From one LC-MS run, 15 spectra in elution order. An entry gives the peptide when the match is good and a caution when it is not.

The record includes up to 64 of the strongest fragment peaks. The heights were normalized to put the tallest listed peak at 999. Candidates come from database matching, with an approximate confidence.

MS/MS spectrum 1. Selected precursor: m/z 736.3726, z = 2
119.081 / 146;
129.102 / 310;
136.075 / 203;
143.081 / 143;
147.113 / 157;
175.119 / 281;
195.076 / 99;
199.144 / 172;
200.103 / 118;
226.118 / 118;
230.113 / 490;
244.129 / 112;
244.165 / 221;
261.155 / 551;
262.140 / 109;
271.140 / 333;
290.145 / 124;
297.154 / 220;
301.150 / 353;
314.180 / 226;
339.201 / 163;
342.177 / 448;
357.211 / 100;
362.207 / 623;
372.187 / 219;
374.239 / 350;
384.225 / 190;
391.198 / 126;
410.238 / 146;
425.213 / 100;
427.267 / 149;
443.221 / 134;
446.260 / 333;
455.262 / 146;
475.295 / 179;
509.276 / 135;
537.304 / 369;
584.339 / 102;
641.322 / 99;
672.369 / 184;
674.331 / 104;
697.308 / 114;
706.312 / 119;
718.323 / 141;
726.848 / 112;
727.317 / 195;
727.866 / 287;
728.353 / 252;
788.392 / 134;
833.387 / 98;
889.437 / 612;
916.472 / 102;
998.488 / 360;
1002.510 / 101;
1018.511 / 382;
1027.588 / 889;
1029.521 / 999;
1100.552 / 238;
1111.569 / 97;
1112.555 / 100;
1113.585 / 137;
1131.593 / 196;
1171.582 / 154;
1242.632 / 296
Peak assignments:
147.113 y1 +K
833.387 y8
1029.521 y10 +PV
1100.552 y11 +A
1171.582 y12 +A
1242.632 y13 +A
230.113 b2 +TQ
301.150 b3 +A
372.187 b4 +A
443.221 b5 +A
129.102 y1-H2O
425.213 b5-H2O
727.866 prec-NH3++
271.140 int QAA
339.201 int AAPV
342.177 int QAAA
Peptide matches:
1. TQAAAPVAASAEEQK 90%
Modified residues: none
Chemical formula: C61H102N18O24
Calculated mass: 1470.7314 Da
Share of listed intensity explained: 32%

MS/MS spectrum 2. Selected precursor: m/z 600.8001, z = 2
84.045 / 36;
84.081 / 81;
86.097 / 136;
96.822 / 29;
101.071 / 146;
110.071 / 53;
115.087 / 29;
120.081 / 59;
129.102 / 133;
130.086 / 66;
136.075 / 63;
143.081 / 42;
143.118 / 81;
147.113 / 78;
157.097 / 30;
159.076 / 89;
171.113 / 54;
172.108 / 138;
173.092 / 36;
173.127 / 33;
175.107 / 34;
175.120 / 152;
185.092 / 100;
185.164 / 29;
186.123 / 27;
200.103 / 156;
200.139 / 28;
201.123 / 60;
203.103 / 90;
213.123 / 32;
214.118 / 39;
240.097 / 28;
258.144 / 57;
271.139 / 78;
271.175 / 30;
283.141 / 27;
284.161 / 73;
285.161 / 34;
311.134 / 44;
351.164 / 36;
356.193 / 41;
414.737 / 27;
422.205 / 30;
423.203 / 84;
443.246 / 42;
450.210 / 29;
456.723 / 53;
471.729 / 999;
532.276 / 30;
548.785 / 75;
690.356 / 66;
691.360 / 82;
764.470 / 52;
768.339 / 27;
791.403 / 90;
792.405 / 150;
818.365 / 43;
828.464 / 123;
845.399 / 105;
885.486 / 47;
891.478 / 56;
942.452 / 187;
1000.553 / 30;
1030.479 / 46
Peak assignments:
175.120 y1 +R
532.276 y4 +ELD
845.399 y7 +PSE
423.203 y7++
942.452 y8 +P
471.729 y8++
159.076 b2 +TG
258.144 b3 +V
84.045 imm. E-H2O
86.097 imm. L/I
Peptide matches:
1. TGVPPSEELDR at M+1 98%
Modified residues: none
Chemical formula: C50H82N14O20
Calculated mass: 1198.5830 Da
Share of listed intensity explained: 37%

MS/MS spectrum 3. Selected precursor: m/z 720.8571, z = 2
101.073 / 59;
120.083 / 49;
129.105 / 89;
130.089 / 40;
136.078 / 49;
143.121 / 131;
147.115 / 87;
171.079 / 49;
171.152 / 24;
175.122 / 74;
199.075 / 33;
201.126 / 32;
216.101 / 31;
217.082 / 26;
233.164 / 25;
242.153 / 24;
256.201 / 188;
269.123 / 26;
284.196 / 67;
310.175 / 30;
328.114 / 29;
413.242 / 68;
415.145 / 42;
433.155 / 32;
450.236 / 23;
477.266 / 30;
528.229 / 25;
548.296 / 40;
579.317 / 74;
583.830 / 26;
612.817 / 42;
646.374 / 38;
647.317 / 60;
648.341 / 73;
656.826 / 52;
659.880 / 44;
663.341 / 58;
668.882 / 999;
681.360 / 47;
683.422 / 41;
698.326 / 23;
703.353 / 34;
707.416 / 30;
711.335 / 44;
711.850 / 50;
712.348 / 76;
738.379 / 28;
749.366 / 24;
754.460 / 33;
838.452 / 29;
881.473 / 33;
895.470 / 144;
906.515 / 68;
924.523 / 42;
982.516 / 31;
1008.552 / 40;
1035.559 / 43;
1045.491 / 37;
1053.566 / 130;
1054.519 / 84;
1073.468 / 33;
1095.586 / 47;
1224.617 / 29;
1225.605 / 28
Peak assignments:
147.115 y1 +K
310.175 y2 +Y
579.317 y5 +PTA
707.416 y6 +K
838.452 y7 +M
895.470 y8 +G
1008.552 y9 +L
1095.586 y10 +S
548.296 y10++
1224.617 y11 +E
612.817 y11++
663.341 y12++ +T
217.082 b2 +N[Deamidated]T
433.155 b4 +ES
199.075 b2-H2O
328.114 b3-H2O
415.145 b4-H2O
528.229 b5-H2O
711.850 prec-H2O++
712.348 prec-NH3++
136.078 imm. Y
Peptide matches:
1. N[Deamidated]TESLGMKPTAYK 99%
Modified residues: deamidation on N1
Chemical formula: C62H101N15O22S
Calculated mass: 1439.6966 Da
Share of listed intensity explained: 25%

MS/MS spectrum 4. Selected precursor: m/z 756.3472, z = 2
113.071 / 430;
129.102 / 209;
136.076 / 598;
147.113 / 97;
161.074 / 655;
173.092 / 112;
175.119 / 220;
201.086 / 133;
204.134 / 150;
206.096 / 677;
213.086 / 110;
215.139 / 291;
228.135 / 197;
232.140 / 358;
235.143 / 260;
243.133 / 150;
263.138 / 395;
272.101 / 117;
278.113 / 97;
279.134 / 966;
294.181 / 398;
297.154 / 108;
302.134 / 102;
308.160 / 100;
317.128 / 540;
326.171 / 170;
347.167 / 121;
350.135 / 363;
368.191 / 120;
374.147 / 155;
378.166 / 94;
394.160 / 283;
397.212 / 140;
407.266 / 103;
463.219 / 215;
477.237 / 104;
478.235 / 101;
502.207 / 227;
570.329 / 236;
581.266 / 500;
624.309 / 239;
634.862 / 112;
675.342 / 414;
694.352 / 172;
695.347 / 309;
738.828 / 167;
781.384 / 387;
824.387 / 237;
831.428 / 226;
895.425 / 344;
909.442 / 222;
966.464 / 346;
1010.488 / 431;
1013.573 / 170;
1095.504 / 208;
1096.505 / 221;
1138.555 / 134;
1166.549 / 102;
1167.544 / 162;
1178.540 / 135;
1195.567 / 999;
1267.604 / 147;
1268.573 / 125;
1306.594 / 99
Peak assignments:
175.119 y1 +R
232.140 y2 +G
347.167 y3 +D
581.266 y5 +SF
694.352 y6 +I
781.384 y7 +S
909.442 y8 +Q
1010.488 y9 +T
1138.555 y10 +Q
1195.567 y11 +G
317.128 b2 +[Carbamidomethyl]-MQ
374.147 b3 +G
502.207 b4 +Q
1178.540 y11-NH3
1306.594 y12-NH3
161.074 a1
350.135 int SFD
463.219 int ISFD
Peptide matches:
1. [Carbamidomethyl]-MQGQTQSISFDGR 70%

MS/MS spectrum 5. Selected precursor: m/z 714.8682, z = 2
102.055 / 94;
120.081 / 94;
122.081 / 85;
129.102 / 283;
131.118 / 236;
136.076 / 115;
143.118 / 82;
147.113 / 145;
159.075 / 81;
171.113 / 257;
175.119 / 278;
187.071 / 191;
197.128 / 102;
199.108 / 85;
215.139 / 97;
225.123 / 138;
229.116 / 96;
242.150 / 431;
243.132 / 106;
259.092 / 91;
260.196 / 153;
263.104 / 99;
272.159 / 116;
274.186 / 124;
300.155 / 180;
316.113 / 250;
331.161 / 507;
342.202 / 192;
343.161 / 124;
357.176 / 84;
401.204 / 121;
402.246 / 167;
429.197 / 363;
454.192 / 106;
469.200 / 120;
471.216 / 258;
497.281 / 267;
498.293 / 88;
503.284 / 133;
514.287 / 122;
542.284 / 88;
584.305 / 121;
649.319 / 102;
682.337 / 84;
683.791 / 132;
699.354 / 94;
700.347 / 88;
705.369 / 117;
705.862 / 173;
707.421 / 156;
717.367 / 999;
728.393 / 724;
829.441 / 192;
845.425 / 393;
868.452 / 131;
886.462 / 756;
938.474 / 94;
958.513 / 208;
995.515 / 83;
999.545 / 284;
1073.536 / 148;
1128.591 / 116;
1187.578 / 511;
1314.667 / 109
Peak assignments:
175.119 y1 +R
274.186 y2 +V
402.246 y3 +Q
717.367 y5 +PW[Dioxidation]
845.425 y6 +Q
958.513 y7 +I
1073.536 y8 +D
1187.578 y9 +N
242.150 b2 +LQ
471.216 b4 +ND
584.305 b5 +I
700.347 y5-NH3
649.319 y10-H2O++
225.123 b2-NH3
454.192 b4-NH3
705.862 prec-H2O++
343.161 int NDI
357.176 int DIQ
Peptide matches:
1. LQNDIQPW[Dioxidation]QVR 90%
Modified residues: dioxidation on W8
Chemical formula: C62H97N19O20
Calculated mass: 1427.7157 Da
Share of listed intensity explained: 35%

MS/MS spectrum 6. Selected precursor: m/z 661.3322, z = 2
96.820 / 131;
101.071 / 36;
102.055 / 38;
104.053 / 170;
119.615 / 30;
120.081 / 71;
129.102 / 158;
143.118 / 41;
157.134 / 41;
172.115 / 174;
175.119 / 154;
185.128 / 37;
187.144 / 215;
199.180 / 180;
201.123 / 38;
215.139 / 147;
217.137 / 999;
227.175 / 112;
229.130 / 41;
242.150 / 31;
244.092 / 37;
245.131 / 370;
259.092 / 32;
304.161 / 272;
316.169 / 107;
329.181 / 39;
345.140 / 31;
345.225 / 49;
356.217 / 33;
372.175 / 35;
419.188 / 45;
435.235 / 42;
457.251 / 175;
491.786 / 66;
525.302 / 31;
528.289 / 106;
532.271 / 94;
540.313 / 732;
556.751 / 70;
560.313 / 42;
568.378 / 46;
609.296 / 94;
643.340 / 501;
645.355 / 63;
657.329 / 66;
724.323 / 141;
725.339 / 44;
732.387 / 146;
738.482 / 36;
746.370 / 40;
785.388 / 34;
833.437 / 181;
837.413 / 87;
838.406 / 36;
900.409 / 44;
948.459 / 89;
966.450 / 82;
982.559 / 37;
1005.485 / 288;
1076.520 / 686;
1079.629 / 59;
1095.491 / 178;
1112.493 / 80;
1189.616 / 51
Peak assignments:
175.119 y1 +R
435.235 y3 +PY
609.296 y5 +SS
724.323 y6 +N[Deamidated]
837.413 y7 +L
966.450 y8 +E
1095.491 y9 +E
227.175 b2 +LL
356.217 b3 +E
199.180 a2
102.055 imm. E
Peptide matches:
1. LLEELN[Deamidated]SSPYR 90%
Modified residues: deamidation on N6
Chemical formula: C58H92N14O21
Calculated mass: 1320.6561 Da
Share of listed intensity explained: 14%

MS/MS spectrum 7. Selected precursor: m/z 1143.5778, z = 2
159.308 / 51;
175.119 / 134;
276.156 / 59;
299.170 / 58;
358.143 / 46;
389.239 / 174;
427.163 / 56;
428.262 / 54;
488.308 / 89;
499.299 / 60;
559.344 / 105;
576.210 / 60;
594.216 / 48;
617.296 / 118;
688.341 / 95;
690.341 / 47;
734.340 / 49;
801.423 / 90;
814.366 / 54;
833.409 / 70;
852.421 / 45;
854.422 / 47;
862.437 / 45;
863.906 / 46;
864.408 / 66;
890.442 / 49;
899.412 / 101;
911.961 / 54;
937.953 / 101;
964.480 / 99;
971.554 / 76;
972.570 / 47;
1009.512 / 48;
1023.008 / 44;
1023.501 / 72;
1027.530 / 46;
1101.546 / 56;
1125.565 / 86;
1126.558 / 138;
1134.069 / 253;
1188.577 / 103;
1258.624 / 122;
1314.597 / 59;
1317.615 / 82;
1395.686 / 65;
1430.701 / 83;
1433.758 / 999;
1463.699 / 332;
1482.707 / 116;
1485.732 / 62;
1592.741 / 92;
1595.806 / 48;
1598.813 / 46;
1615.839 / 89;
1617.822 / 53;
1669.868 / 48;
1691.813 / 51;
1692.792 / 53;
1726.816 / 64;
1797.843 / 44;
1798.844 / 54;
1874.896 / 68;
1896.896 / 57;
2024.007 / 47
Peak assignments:
276.156 y2 +EK
389.239 y3 +L
488.308 y4 +V
559.344 y5 +A
971.554 y9
1258.624 y12 +N[Deamidated]GD
1395.686 y13 +H
1482.707 y14 +S
1595.806 y15 +L
862.437 y16++ +Q
911.961 y17++ +V
690.341 b6
1027.530 b9 +LSH
1314.597 b12 +N[Deamidated]GD
814.366 b15++ +GQQ
1726.816 b16 +V
863.906 b16++
1797.843 b17 +A
899.412 b17++
1896.896 b18 +V
1126.558 y11-NH3
1009.512 b9-H2O
1134.069 prec-H2O++
299.170 int QVA
864.408 b16++ isotope
1798.844 b17 isotope
Peptide matches:
1. EGIYVQLSHN[Deamidated]GDGQQVAVLEK at M+1 85%
Modified residues: deamidation on N10
Chemical formula: C99H157N27O35
Calculated mass: 2284.1335 Da
Share of listed intensity explained: 36%

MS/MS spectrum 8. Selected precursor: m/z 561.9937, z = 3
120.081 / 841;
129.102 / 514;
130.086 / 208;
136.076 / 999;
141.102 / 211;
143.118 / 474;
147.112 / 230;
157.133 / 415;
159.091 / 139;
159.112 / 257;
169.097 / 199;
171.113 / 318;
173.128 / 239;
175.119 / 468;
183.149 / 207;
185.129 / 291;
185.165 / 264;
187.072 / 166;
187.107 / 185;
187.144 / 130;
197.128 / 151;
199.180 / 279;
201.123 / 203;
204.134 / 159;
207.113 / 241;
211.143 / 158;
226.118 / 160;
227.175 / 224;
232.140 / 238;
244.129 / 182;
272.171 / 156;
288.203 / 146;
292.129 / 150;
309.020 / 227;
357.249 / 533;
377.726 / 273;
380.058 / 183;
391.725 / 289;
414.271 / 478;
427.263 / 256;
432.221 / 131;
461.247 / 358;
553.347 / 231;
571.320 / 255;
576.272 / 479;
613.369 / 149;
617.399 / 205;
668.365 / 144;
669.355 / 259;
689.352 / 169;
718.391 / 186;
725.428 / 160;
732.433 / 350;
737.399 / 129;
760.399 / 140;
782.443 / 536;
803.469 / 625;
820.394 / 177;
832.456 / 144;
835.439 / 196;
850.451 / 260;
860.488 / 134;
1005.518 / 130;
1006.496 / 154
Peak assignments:
147.112 y1 +K
357.249 y3 +PL
617.399 y5 +FL
732.433 y6 +D
803.469 y7 +A
669.355 b5
782.443 b6 +L
391.725 b6++
129.102 y1-H2O
130.086 y1-NH3
120.081 imm. F
Peptide matches:
1. KPK[Carbamidomethyl]EELVADFLPLK 25%
2. K[Carbamidomethyl]PKEELVADFLPLK 15%
3. [Carbamidomethyl]-KPKEELVADFLPLK 10%
4. KPKEE[Carbamidomethyl]LVADFLPLK 10%

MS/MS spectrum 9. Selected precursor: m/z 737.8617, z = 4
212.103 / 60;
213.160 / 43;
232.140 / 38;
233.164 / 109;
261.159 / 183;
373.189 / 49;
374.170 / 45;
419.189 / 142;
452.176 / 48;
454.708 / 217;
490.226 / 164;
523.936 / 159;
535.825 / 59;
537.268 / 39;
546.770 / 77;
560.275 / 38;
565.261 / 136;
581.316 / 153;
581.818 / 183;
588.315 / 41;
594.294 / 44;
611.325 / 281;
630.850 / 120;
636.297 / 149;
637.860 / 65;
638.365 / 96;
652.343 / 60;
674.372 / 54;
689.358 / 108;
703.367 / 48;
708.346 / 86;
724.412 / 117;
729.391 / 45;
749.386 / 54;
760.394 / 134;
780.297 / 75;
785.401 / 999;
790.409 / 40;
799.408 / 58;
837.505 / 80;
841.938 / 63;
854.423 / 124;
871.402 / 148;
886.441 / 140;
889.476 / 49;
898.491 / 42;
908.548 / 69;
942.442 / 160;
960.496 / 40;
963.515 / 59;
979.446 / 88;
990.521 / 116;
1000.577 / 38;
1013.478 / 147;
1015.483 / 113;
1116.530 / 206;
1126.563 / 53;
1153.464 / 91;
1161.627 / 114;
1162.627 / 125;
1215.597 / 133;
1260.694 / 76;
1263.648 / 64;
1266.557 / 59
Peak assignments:
535.825 y8++
785.401 y13++
523.936 y13+++
841.938 y14++ +I
898.491 y15++ +L
790.409 y20+++
780.297 b7
1153.464 b10 +PFE
1266.557 b11 +L
889.476 y15-H2O++
374.170 int PFE
Peptide matches:
1. FSEESEAPFELIPGDDDARK[Carbamidomethyl]EQIIR 25%
2. FSEESEAPFELIPGDDDARKE[Carbamidomethyl]QIIR 10%

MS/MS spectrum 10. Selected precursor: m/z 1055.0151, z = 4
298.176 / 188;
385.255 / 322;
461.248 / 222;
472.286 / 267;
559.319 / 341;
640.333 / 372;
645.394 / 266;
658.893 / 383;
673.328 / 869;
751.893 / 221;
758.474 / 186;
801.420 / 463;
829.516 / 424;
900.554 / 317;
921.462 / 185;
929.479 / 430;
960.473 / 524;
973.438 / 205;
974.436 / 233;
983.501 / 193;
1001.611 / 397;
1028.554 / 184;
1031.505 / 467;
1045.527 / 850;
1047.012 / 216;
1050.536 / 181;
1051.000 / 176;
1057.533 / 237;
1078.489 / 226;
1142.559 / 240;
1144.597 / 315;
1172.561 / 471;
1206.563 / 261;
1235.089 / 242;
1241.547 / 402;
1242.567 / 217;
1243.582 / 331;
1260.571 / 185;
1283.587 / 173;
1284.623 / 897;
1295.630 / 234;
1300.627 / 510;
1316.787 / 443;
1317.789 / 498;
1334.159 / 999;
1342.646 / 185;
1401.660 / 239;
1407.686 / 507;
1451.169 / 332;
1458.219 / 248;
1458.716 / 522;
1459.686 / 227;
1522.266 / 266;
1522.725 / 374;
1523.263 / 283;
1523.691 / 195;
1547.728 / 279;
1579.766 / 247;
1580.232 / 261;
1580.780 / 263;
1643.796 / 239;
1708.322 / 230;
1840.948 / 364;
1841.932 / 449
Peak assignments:
385.255 y3 +IPR
472.286 y4 +S
559.319 y5 +S
801.420 y7 +QN
929.479 y8 +Q
1057.533 y9 +Q
1172.561 y10 +D
1243.582 y11 +A
1300.627 y12 +G
1401.660 y13 +T
1028.554 b9
1206.563 b23++
1235.089 b24++ +G
1284.623 b25++ +V
1334.159 b26++ +V
1407.686 b27++ +F
1458.219 b28++ +T
1522.266 b30++ +GA
1579.766 b31++ +D
1643.796 b32++ +Q
1283.587 y12-NH3
298.176 int SIP
1458.716 b28++ isotope
Peptide matches:
1. SGLDWTVIRPGGLSEDDGRAEAEGVVFTGADQQQNSSIPR at M+2 90%
Modified residues: none
Chemical formula: C178H280N54O65
Calculated mass: 4214.0265 Da
Share of listed intensity explained: 40%

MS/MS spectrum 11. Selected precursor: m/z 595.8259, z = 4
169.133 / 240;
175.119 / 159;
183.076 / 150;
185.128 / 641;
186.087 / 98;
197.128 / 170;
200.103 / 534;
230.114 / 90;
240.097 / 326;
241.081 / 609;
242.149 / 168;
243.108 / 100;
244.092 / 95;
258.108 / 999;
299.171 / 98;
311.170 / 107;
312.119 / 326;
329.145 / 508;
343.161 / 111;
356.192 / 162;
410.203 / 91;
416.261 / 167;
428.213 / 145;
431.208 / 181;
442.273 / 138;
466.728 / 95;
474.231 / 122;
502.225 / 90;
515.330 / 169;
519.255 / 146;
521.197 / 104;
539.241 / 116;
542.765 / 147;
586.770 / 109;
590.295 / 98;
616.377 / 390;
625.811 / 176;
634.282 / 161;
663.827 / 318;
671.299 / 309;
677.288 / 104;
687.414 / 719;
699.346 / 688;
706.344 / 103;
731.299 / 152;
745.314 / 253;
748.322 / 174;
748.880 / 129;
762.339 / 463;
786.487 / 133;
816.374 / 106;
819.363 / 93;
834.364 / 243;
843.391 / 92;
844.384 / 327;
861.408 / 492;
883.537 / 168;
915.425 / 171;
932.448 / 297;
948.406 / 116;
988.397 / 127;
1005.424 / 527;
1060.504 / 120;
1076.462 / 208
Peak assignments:
175.119 y1 +R
416.261 y3 +QL
515.330 y4 +V
616.377 y5 +T
687.414 y6 +A
786.487 y7 +V
883.537 y8 +P
442.273 y8++
542.765 b9++
663.827 b11++ +LE
699.346 b12++ +A
748.880 b13++ +V
590.295 b10-H2O++
Peptide matches:
1. FPQFDAIHQLEAVPVATVQLR at M+1 99%
Modified residues: none
Chemical formula: C110H171N29O30
Calculated mass: 2378.2747 Da
Share of listed intensity explained: 23%

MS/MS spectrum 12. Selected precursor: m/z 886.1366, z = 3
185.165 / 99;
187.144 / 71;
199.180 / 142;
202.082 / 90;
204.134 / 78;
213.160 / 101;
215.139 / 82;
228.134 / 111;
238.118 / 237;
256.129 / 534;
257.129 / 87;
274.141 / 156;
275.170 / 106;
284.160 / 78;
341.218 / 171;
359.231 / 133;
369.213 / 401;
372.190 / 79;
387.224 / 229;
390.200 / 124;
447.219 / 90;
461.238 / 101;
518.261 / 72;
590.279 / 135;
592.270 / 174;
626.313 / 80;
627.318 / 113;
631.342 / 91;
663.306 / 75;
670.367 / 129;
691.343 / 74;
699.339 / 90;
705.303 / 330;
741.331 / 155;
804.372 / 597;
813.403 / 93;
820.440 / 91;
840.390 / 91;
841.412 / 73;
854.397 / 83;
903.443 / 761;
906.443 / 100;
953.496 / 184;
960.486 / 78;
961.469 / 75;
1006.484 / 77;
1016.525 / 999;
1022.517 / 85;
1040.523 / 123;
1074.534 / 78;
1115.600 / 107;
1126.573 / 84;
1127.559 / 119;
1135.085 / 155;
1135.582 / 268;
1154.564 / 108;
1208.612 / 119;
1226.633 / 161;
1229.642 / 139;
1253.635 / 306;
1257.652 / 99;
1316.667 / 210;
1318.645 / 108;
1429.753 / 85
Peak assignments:
204.134 y2 +GK
275.170 y3 +A
390.200 y4 +D
461.238 y5 +A
590.279 y6 +E
705.303 y7 +D
804.372 y8 +V
903.443 y9 +V
1016.525 y10 +I
1115.600 y11 +V
1229.642 y12 +N
1316.667 y13 +S
1429.753 y14 +I
1135.085 y22++
274.141 b3 +ATT
387.224 b4 +I
1127.559 b11
1226.633 b12 +V
372.190 y4-H2O
1126.573 y22-NH3++
256.129 b3-H2O
369.213 b4-H2O
1208.612 b12-H2O
359.231 a4
185.165 int VI-CO
187.144 int TI-CO
202.082 int SN
213.160 int VI
215.139 int TI
228.134 int VQ
284.160 int PSV
626.313 int PSVVQD
627.318 int PSVVQD isotope
1135.582 y22++ isotope
Peptide matches:
1. ATTIPSVVQDDVISNVIVVDEADAGK at M+1 90%
Modified residues: none
Chemical formula: C114H191N29O43
Calculated mass: 2654.3651 Da
Share of listed intensity explained: 67%

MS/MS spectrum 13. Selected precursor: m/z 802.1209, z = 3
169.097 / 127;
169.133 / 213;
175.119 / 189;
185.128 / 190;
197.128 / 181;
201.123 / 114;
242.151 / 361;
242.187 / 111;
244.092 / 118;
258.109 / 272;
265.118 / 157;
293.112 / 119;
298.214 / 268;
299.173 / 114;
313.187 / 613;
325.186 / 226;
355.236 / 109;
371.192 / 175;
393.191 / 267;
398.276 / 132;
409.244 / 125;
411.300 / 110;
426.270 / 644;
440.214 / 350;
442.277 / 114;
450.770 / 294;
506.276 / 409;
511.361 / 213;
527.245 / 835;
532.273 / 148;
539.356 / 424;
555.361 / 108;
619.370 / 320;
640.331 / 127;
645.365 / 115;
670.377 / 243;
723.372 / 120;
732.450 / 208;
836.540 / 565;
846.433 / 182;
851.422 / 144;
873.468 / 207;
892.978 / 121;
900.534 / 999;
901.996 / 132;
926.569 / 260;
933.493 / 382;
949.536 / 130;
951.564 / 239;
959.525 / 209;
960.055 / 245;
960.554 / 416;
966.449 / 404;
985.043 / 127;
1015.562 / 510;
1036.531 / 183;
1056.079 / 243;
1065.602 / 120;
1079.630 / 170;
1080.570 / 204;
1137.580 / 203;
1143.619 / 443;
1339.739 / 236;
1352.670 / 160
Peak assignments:
175.119 y1 +R
393.191 y3 +AM[Oxidation]
506.276 y4 +L
732.450 y6 +LL
900.534 y8 +PA
450.770 y8++
1015.562 y9 +D
1143.619 y10 +Q
1339.739 y12 +PV
670.377 y12++
933.493 y18++
242.151 b2 +LQ
313.187 b3 +A
426.270 b4 +L
539.356 b5 +L
1065.602 b11
442.277 y4-CH4SO
555.361 y5-CH4SO
836.540 y8-CH4SO
951.564 y9-CH4SO
409.244 b4-NH3
398.276 a4
511.361 a5
169.097 int PA
169.133 int PV-CO
185.128 int AL
197.128 int PV
201.123 int SI
244.092 int QD
298.214 int ALL
325.186 int PVQ
411.300 int ALLL
440.214 int DPVQ
527.245 int PSIGGD
Peptide matches:
1. LQALLPSIGGDPVQDPALLLAM[Oxidation]R 90%
Modified residues: oxidation on M22
Chemical formula: C107H182N28O32S
Calculated mass: 2403.3196 Da
Share of listed intensity explained: 65%

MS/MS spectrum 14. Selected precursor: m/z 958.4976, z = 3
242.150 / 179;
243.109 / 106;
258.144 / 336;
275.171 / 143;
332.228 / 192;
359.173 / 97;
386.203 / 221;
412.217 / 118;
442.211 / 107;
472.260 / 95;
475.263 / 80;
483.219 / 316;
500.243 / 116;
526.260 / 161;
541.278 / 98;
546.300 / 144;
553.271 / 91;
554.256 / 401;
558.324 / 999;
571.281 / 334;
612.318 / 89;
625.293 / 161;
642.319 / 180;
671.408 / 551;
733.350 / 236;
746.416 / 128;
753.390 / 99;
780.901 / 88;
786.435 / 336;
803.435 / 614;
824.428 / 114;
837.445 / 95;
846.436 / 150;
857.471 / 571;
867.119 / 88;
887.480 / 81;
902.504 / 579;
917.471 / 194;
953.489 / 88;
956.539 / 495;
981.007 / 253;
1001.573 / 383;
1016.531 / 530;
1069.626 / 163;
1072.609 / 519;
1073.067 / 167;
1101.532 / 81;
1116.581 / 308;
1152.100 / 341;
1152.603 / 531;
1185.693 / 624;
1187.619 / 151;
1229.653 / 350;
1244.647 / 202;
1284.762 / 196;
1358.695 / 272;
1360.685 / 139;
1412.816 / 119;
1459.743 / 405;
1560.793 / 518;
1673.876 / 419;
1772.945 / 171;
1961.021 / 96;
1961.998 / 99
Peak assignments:
332.228 y2 +K[Carbamidomethyl]K
558.324 y4 +PE
671.408 y5 +L
786.435 y6 +D
857.471 y7 +A
956.539 y8 +V
1069.626 y9 +I
1229.653 y10 +C[Carbamidomethyl]
1358.695 y11 +E
1459.743 y12 +T
1560.793 y13 +T
780.901 y13++
1673.876 y14 +L
837.445 y14++
1772.945 y15 +V
1961.021 y17 +GM
981.007 y17++
1016.531 y18++ +A
1073.067 y19++ +I
1116.581 y20++ +S
1152.100 y21++ +A
1187.619 y22++ +A
1244.647 y23++ +N
258.144 b3 +SGL
386.203 b4 +Q
500.243 b5 +N
571.281 b6 +A
642.319 b7 +A
1101.532 b12
483.219 b5-NH3
553.271 b6-H2O
554.256 b6-NH3
625.293 b7-NH3
824.428 b9-H2O
242.150 int LQ
243.109 int QN
359.173 int AGMV
412.217 int PEK[Carbamidomethyl]
1152.603 y21++ isotope
Peptide matches:
1. SGLQNAASIAGMVLTTEC[Carbamidomethyl]IVADLPEK[Carbamidomethyl]K 65%
2. SGLQNAASIAGMVLTTEC[Carbamidomethyl]IVADLPEKK[Carbamidomethyl] 5%

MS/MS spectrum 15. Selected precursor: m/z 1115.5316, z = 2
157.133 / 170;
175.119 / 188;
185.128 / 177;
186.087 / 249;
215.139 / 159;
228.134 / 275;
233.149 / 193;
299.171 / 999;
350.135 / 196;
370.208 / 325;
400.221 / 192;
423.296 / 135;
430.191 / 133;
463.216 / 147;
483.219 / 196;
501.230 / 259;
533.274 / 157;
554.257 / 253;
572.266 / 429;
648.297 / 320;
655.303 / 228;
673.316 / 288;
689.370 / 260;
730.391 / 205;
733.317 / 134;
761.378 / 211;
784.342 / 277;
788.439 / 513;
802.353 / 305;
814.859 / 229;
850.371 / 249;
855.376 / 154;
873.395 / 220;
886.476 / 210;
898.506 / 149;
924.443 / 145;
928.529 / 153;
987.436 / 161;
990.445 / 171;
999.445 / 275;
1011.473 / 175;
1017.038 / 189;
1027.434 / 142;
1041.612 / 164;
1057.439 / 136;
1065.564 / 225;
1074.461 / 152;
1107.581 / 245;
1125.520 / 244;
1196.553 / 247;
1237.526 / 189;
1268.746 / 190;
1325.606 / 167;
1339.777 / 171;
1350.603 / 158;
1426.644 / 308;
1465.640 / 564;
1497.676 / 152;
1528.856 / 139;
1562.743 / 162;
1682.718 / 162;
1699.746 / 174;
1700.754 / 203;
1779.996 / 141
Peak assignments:
233.149 y2 +LT
430.191 b5
501.230 b6 +A
572.266 b7 +A
673.316 b8 +T
802.353 b9 +E
873.395 b10 +A
987.436 b11 +N
1074.461 b12 +S
1237.526 b13 +Y
1350.603 b14 +I
1465.640 b15 +D
1699.746 b17 +YA
215.139 y2-H2O
400.221 y4-H2O
483.219 b6-H2O
554.257 b7-H2O
655.303 b8-H2O
784.342 b9-H2O
855.376 b10-H2O
1057.439 b12-NH3
1682.718 b17-NH3
299.171 int AIN
350.135 int DYA
370.208 int AINA
463.216 int IDYA
1700.754 b17 isotope
Peptide matches:
1. GLSGDAATEANSYIDYAINALT 99%
Modified residues: none
Chemical formula: C96H148N24O37
Calculated mass: 2229.0437 Da
Share of listed intensity explained: 47%

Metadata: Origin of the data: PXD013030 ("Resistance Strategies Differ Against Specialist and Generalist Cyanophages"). The sample: organism: Synechococcus; treatment: cyanophage infection. The sample was digested using trypsin. Acquisition details: instrument Q Exactive, fragmentation HCD.